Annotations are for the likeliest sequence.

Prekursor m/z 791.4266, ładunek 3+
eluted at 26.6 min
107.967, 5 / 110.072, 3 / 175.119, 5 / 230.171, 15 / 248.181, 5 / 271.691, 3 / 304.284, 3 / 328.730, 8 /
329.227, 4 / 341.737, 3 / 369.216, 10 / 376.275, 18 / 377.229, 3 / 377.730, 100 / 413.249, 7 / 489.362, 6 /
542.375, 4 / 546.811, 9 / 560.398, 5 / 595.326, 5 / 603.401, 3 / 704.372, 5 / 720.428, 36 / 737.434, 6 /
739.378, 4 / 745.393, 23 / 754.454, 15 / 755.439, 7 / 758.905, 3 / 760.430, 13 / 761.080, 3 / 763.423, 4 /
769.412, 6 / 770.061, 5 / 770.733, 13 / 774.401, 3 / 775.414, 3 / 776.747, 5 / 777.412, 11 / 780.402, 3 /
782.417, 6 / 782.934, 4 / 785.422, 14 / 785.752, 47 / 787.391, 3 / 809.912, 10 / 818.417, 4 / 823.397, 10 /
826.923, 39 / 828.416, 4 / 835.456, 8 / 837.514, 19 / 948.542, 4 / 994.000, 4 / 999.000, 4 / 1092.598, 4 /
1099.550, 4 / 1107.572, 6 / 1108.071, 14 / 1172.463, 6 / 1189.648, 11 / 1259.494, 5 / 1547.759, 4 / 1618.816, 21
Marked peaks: y1 +K(tmt) = 376.275, y2 +L = 489.362, y3 +A = 560.398, y4 +C(cam) = 720.428, y5 +D = 835.456, y6 +L = 948.542, y8 +GS = 1092.598, y9 +P = 1189.648, y9^2 = 595.326, y13 = 1618.816, y13^2 = 809.912, y16^2 +RPD = 994.000, b2 +(tmt)-RR = 542.375, b2^2 = 271.691, b4 +PD = 754.454, b4^2 = 377.730, b5^2 +A = 413.249, b12^2 = 769.412, b13^2 +D = 826.923, b16^2 +C(cam)AL = 999.000, b4-NH3^2 = 369.216, prec-H2O^3 = 785.422, prec-NH3^3 = 785.752, tag ion = 230.171
Likeliest peptide: (tmt)-RRPDAPTC(cam)PGSLDC(cam)ALK(tmt) (99%)
Mods: a TMT 6/10/11-plex tag on the N-terminus, carbamidomethylation on C8, carbamidomethylation on C14 and a TMT 6/10/11-plex tag on K17
Formula: C94[13C]8H172N28[15N]2O30S2
Calculated mass: 2371.2506 Da
Precursor mass error: +3.1 ppm
Backbone bonds with an ion: 12 of 16
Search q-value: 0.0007
Protein's organism: Rattus norvegicus
Measured neutral mass: 2371.258 Da
Termini: one end was not made by the enzyme
Order taken from the database: P3-D4, P6-C8, G10-S11

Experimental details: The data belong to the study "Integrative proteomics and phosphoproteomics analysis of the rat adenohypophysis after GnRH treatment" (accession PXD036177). Sample from Rattus norvegicus. The sample: material: adenohypophysis; multiplexed conditions: negative control and GnRH (gonadorelin) treated. Digestion protease: trypsin. Instrument = Q Exactive HF; fragmentation = HCD.